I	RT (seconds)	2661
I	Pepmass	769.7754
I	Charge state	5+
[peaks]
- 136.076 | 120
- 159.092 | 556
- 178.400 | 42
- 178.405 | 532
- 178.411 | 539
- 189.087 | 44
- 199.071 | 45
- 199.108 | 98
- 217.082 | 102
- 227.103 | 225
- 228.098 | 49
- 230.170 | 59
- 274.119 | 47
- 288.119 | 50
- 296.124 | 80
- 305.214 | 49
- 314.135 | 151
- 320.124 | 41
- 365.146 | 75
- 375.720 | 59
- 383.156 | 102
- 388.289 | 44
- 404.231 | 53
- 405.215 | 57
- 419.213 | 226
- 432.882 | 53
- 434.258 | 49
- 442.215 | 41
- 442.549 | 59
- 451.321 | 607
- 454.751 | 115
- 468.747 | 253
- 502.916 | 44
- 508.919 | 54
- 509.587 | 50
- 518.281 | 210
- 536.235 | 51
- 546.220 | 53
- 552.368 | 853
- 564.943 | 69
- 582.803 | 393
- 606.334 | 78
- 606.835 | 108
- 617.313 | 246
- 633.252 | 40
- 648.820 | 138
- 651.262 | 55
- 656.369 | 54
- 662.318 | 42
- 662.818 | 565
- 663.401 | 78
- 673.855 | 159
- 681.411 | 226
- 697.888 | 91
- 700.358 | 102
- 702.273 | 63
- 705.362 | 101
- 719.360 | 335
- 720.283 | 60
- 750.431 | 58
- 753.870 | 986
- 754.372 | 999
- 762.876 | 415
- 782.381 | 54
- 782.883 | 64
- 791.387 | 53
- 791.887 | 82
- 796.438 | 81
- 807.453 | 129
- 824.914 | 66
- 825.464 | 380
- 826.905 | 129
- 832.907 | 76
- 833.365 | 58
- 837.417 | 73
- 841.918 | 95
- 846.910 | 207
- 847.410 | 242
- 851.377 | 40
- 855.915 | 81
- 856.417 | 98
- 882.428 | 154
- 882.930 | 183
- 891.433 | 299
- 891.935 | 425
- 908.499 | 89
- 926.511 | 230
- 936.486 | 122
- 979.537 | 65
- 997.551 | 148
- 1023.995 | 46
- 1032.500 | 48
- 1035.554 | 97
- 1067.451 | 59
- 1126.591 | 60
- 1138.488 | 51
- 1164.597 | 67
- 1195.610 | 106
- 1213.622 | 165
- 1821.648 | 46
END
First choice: (+304.21)-EHEHVVEC(+57.02)ISWAPESSYSSISEATGSETK(+304.21)
Conf.: secure, 99%
Modifications: a TMTpro tag on the N-terminus, carbamidomethylation on C8 and a TMTpro tag on K29
Theoretical neutral mass: 3843.8395 Da
Backbone bonds with an ion: 19 of 28
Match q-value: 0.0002
From protein: Platelet-activating factor acetylhydrolase IB subunit beta (PAFAH1B1, P43034)
Residues: 274-302
Organism: Homo sapiens
Stretches of unproven order: H2-E3, P13-I20, G25-S26
Assigned peaks: 136.076 [Imm-Y] | 159.092 [Imm-W] | 189.087 [int. ES-CO] | 199.071 [int. ES-H2O] | 199.108 [int. PE-CO] | 217.082 [int. ES] | 227.103 [int. PE] | 274.119 [int. SW] | 288.119 [int. SEA] | 296.124 [int. PES-H2O] | 305.214 [tag ion] | 314.135 [int. PES] | 375.720 [y4-H2O++] | 404.231 [y5-H2O++] | 419.213 [b4++] | 434.258 [b1+] | 442.215 [b8+++] | 442.549 [b8+++ isotope] | 451.321 [y1+] | 454.751 [y6-H2O++] | 468.747 [b5++] | 508.919 [b10+++] | 518.281 [b6++] | 552.368 [y2+] | 582.803 [b7++] | 651.262 [int. PESSYS] | 662.818 [b8++] | 663.401 [y3-H2O+] | 681.411 [y3+] | 700.358 [b3+] | 719.360 [b9++] | 750.431 [y4-H2O+] | 753.870 [b10-H2O++] | 754.372 [b10-H2O++ isotope] | 762.876 [b10++] | 807.453 [y5-H2O+] | 825.464 [y5+] | 837.417 [b4+] | 846.910 [b11-H2O++] | 847.410 [b11-H2O++ isotope] | 855.915 [b11++] | 856.417 [b11++ isotope] | 882.428 [b12-H2O++] | 882.930 [b12-H2O++ isotope] | 891.433 [b12++] | 891.935 [b12++ isotope] | 908.499 [y6-H2O+] | 926.511 [y6+] | 936.486 [b5+] | 979.537 [y7-H2O+] | 997.551 [y7+] | 1023.995 [y17-NH3++] | 1032.500 [y17++] | 1035.554 [b6+] | 1126.591 [y8+] | 1164.597 [b7+] | 1195.610 [y9-H2O+] | 1213.622 [y9+]

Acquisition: The material is from Homo sapiens. Conditions of this sample: strain: HCT116; material: cell lysate; extract: soluble fraction after 48-58 °C heat gradient; multiplexed treatments: water control, O-acetyl-ADP-ribose, ADP-ribose, nicotinamide, NAD, AMP (1 mM each). Digestion enzyme: trypsin. Tandem mass spectra were obtained on Orbitrap Fusion Lumos by means of HCD fragmentation.